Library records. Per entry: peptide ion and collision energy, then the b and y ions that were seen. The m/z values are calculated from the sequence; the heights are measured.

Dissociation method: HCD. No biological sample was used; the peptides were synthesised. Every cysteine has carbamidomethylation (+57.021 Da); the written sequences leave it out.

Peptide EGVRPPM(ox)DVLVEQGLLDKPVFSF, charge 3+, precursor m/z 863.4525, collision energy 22
(253.118 100) y2
(762.380 67) b14 2+
(818.922 67) b15 2+
(839.430 33) y7
(875.464 33) b16 2+
(952.514 33) y8
(1095.085 100) b20 2+
(1168.620 67) b21 2+

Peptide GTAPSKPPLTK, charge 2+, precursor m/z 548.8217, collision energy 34
(147.113 11) y1
(159.076 11) b2
(230.114 1) b3
(248.160 13) y2
(342.226 1) y6 2+
(361.245 1) y3
(368.703 1) b8 2+
(385.742 2) y7 2+
(434.269 100) y8 2+
(458.297 6) y4
(469.787 27) y9 2+
(520.311 1) y10 2+
(542.293 1) b6
(555.350 78) y5
(639.346 1) b7
(683.445 12) y6
(770.477 24) y7
(867.530 62) y8
(938.567 8) y9
(950.531 2) b10

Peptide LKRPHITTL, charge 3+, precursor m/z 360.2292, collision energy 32
(132.102 74) y1
(233.150 9) y2
(242.186 3) b2
(316.703 97) b5 2+
(373.245 36) b6 2+
(398.287 18) b3
(423.769 22) b7 2+
(474.293 11) b8 2+
(495.340 3) b4
(632.399 100) b5
(745.483 7) b6